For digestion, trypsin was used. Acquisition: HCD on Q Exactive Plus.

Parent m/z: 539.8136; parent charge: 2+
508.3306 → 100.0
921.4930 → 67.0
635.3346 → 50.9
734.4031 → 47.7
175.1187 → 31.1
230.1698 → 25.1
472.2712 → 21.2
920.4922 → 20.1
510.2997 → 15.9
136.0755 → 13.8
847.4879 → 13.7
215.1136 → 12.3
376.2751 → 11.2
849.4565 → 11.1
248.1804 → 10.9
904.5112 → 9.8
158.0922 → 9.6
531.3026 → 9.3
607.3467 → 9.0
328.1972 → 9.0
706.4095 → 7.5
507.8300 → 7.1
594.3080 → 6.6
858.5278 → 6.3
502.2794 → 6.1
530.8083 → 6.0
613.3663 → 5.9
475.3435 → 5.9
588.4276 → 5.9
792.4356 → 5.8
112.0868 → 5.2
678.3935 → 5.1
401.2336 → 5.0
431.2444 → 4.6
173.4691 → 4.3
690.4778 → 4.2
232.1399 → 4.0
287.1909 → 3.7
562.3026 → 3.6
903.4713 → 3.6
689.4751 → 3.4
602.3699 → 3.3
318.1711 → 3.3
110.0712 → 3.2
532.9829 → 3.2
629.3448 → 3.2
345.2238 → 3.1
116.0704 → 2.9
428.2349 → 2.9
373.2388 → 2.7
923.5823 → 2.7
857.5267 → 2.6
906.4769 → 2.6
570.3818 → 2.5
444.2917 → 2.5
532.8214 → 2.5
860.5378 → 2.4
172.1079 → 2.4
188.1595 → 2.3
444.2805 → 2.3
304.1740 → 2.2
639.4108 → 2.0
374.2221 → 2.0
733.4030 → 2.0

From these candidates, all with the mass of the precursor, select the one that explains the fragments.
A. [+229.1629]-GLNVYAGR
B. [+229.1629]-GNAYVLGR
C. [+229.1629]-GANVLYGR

Which one? B, [+229.1629]-GNAYVLGR. The counts of b and y ions that match are 6 for A, 13 for B and 8 for C.

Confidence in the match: confident
Assigned peaks: y(1) 175.1187 | y(2) 232.1399 | y(3) 345.2238 | y(4) 444.2917 | y(6) 678.3935 | y(7) 792.4356 | b(1) 287.1909 | b(2) 401.2336 | b(3) 472.2712 | b(4) 635.3346 | b(5) 734.4031 | b(6) 847.4879 | b(7) 904.5112 | y(1)-NH3 158.0922 | y(2)-NH3 215.1136 | y(3)-NH3 328.1972 | a(2) 373.2388 | a(3) 444.2805 | a(5) 706.4095 | p-H2O 2+ 530.8083 | p-NH3 2+ 531.3026 | Imm-R-NH3 112.0868 | Imm-Y 136.0755 | intact tag 230.1698